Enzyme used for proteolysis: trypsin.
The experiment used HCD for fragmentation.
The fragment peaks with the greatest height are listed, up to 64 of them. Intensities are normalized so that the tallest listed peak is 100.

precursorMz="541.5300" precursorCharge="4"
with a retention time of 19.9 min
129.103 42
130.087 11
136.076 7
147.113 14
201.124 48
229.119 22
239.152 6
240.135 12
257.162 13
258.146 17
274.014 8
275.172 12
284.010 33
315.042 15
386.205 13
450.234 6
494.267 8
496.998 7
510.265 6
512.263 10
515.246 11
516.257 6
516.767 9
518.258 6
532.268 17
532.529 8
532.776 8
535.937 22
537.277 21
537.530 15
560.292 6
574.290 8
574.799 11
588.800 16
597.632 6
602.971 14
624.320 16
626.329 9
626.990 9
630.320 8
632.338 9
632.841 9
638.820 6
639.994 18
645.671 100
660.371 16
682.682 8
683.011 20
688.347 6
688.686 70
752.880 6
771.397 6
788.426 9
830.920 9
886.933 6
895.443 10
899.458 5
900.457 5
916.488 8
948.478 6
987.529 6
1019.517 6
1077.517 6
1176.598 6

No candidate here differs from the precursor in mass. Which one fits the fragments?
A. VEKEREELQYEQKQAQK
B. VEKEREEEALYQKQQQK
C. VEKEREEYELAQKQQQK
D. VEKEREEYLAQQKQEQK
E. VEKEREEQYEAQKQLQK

Answer: D
The b and y ions that match come to 11 for A, 13 for B, 12 for C, 20 for D and 11 for E.

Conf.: good, 90%
Fragment annotation:
129.103 y1-H2O+
130.087 y1-NH3+
136.076 immonium Y
147.113 y1+
201.124 a2+
229.119 b2+
257.162 y2-H2O+
258.146 y2-NH3+
275.172 y2+
386.205 b6++
450.234 y7-NH3++
494.267 y8++
515.246 y4-NH3+
516.767 y16++++
532.268 y4+
537.277 prec-NH3++++
537.530 prec-NH3++++ 13C
588.800 b9++
602.971 y14+++
624.320 b10++
630.320 b15+++
632.338 y10++
632.841 y10++ 13C
645.671 y15+++
660.371 y5+
688.347 b11++
688.686 y16+++
771.397 b6+
788.426 y6+
830.920 y13-NH3++
895.443 y14-NH3++
899.458 y7-NH3+
900.457 y7-NH3+ 13C
916.488 y7+
987.529 y8+
1176.598 b9+